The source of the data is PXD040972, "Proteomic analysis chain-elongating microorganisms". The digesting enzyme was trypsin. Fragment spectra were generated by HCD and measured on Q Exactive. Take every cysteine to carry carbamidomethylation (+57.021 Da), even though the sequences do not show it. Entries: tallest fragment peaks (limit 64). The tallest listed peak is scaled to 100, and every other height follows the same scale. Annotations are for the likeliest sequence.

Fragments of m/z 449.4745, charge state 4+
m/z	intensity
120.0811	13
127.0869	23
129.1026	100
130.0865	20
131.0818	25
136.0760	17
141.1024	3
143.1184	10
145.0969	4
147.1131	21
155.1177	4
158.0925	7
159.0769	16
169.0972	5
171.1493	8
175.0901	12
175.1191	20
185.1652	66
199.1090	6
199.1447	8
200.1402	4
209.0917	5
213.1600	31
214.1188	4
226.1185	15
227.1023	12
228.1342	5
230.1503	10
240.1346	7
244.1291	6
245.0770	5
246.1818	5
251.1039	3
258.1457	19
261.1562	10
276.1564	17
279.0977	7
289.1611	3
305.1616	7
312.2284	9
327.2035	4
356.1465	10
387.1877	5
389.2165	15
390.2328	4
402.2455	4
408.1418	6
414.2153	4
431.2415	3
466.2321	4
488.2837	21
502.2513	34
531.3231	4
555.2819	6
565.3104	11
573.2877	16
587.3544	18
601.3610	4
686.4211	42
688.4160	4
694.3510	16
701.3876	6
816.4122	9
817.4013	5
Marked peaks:
m/z 129.1026: y1-18
m/z 130.0865: y1-17
m/z 131.0818: a2
m/z 136.0760: Y immonium
m/z 147.1131: y1
m/z 159.0769: b2
m/z 258.1457: y2-18
m/z 276.1564: y2
m/z 356.1465: internal-PEE
m/z 387.1877: y3-18
m/z 408.1418: internal-YDE
m/z 502.2513: y4
m/z 555.2819: y5-18
m/z 573.2877: y5
m/z 701.3876: y6
m/z 816.4122: y7
Candidate: ASATKYDEIDKAPEEK
Match probability: 90%
Bonds covered: 7 of 15; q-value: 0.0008; Measured neutral mass: 1793.869 Da; Residues whose order the peaks leave open: A1-S2, A3-I9, P13-E14